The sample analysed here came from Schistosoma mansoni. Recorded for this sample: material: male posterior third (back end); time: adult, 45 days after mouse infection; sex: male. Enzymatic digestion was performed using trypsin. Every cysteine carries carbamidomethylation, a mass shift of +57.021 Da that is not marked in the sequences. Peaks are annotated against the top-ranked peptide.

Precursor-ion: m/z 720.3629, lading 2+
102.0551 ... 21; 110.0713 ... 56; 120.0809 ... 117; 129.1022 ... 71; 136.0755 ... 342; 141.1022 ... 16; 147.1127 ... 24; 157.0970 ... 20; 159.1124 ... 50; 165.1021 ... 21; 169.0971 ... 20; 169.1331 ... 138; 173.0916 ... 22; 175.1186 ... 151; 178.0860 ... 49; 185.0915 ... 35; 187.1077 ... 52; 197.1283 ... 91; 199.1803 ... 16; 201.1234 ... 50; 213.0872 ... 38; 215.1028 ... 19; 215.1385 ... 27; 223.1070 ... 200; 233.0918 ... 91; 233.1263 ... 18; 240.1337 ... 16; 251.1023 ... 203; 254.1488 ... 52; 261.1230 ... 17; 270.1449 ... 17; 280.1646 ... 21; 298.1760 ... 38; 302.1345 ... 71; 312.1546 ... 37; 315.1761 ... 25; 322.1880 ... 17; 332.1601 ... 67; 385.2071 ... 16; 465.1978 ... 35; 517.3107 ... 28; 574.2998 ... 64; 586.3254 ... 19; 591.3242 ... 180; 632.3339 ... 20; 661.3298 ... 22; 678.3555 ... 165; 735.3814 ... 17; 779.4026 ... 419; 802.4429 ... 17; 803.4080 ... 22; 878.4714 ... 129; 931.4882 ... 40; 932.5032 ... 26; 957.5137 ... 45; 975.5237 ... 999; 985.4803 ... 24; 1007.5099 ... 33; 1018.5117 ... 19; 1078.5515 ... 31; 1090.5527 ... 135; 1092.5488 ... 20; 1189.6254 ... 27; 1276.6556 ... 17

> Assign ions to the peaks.
175.1186: y1; 322.1880: y2; 591.3242: y5; 678.3555: y6; 779.4026: y7; 878.4714: y8; 975.5237: y9; 1090.5527: y10; 1189.6254: y11; 1276.6556: y12; 251.1023: b2; 465.1978: b4; 574.2998: y5-NH3; 957.5137: y9-H2O; 233.0918: b2-H2O; 332.1601: b3-H2O; 223.1070: a2; 141.1022: int PA-CO; 157.0970: int SP-CO; 159.1124: int SV-CO; 169.0971: int PA; 169.1331: int PV-CO; 173.0916: int AT; 185.0915: int SP; 187.1077: int SV; 197.1283: int PV; 201.1234: int VT; 213.0872: int DP; 215.1028: int VD; 270.1449: int PAT; 280.1646: int PVT-H2O; 298.1760: int PVT; 302.1345: int SVD; 312.1546: int VDP; 385.2071: int PVTS; 120.0809: F immonium; 136.0755: Y immonium

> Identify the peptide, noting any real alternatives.
YSVDPVTSPATFR - 99%

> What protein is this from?
Lysosome-associated membrane glycoprotein 5 (G4VSF3), residues 19 to 31.

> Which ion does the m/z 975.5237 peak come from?
m/z 975.5237: y9, the last 9 residues (PVTSPATFR), charge 1+.